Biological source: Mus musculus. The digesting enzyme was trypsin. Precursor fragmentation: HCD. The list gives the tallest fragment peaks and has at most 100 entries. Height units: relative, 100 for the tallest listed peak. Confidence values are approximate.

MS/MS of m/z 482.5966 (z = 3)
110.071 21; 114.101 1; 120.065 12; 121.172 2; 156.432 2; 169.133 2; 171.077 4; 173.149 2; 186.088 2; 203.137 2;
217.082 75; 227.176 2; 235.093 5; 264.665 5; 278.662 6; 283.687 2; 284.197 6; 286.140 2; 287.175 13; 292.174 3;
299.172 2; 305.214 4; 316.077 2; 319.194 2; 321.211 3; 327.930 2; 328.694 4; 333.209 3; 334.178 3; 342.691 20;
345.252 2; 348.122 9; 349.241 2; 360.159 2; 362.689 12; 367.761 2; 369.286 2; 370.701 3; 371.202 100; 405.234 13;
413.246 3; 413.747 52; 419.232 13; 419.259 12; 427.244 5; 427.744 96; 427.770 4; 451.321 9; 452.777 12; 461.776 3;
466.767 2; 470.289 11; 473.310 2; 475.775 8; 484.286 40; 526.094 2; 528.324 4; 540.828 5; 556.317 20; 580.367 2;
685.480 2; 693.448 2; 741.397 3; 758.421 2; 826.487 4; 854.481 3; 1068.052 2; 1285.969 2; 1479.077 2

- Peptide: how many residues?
  10 residues long.

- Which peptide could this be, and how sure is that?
  (+304.21)-NHQGLLLMDT
Confidence: almost certain

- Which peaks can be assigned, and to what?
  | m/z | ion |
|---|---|
| 371.20 | b4++ |
| 427.74 | b5++ |
| 217.08 | y2-H2O+ |
| 484.29 | b6++ |
| 110.07 | immonium H |
| 342.69 | b3++ |
| 556.32 | b2+ |
| 419.23 | b5-NH3++ |
| 120.07 | y1+ |
| 419.26 | b1+ |
| 362.69 | b4-NH3++ |
| 348.12 | y3-H2O+ |
| 475.78 | b6-NH3++ |
| 284.20 | internal-GLL |
| 278.66 | b2++ |
| 235.09 | y2+ |
| 540.83 | b7++ |
| 826.49 | a5+ |
| 528.32 | a2+ |
| 305.21 | whole tag |
| 854.48 | b5+ |
| 334.18 | b3-NH3++ |
| 741.40 | b4+ |
| 299.17 | internal-QGL |
| 360.16 | internal-LMD |
| 227.18 | internal-LL |
| 186.09 | internal-QG |

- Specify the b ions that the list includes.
  b1, b2, b3, b4, b5, b6 and b7.

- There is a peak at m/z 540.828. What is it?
  The annotation at m/z 540.828 is b7++, which stands for the first 7 residues (NHQGLLL), charge 2+.

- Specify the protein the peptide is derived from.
  Pyruvate carboxylase, mitochondrial (Pc, Q05920), residues 559 to 568 (other genes whose proteins hold it: 1).

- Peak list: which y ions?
  y1 and y2.